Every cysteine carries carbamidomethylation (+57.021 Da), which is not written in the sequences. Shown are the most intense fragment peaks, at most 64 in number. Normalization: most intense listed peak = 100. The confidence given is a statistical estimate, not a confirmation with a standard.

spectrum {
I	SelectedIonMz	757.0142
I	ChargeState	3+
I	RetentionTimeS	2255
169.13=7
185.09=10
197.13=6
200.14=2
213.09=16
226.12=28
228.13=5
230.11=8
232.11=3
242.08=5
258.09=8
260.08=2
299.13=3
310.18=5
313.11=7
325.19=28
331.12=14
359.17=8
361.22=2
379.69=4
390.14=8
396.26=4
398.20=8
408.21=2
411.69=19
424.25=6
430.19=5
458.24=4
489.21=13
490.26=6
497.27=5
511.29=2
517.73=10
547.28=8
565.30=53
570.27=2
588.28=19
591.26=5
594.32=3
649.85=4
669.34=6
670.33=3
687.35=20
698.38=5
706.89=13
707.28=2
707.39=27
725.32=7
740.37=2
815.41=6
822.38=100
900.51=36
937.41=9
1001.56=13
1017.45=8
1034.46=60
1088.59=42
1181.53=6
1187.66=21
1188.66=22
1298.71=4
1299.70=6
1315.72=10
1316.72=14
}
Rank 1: TQCVVVAGSDAFPDPCPGTYK
Certainty: very strong
Precursor error: +0.7 ppm | Share of listed intensity explained: 55% | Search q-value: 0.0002 | Protein match: Adhesion G protein-coupled receptor L1 (ADGRL1, O94910) | Residues: 100-120 | Order taken from the database: T1-Q2, A7-G8, S9-D10, P17-T19, Y20-K21
Fragment ions: {"213.09": "b(2)-NH3", "228.13": "internal-VAG", "230.11": "b(2)", "242.08": "internal-GSD-H2O", "258.09": "internal-PC", "260.08": "internal-GSD", "310.18": "y(2)", "331.12": "internal-AGSD", "359.17": "internal-CVV", "390.14": "b(3)", "411.69": "y(7)++", "458.24": "internal-CVVV", "489.21": "b(4)", "517.73": "y(9)++", "547.28": "y(5)-H2O", "565.30": "y(5)", "570.27": "b(5)-H2O", "588.28": "b(5)", "591.26": "y(10)++", "669.34": "b(6)-H2O", "670.33": "b(6)-NH3", "687.35": "b(6)", "725.32": "y(6)", "740.37": "b(7)-H2O", "815.41": "b(8)", "822.38": "y(7)", "937.41": "y(8)", "1017.45": "b(10)", "1034.46": "y(9)", "1181.53": "y(10)"}
Likely interfering peptide: VPQVSTPTLVEVSR, 2+, precursor 756.43. Ions: b(2) 197.13, b(3) 325.19, y(3) 361.22, b(4) 424.25, y(4) 490.26, b(5) 511.29, y(8) 900.51, y(9) 1001.56, y(10) 1088.59, y(11) 1187.66, y(12) 1315.72

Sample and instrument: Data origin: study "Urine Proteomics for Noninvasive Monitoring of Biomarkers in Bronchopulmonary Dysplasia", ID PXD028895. The biological source of the sample is Homo sapiens. 50 µL urine processed by MStern Blotting (PVDF membrane-based 96-well digestion); LC-MS/MS on Q Exactive with data-dependent acquisition. The sample: material: urine; time: within 72 hours of birth; extract: MStern Blotting tryptic digest. The peptides result from digestion with trypsin. The instrument in this experiment was Q Exactive; ions were fragmented by HCD.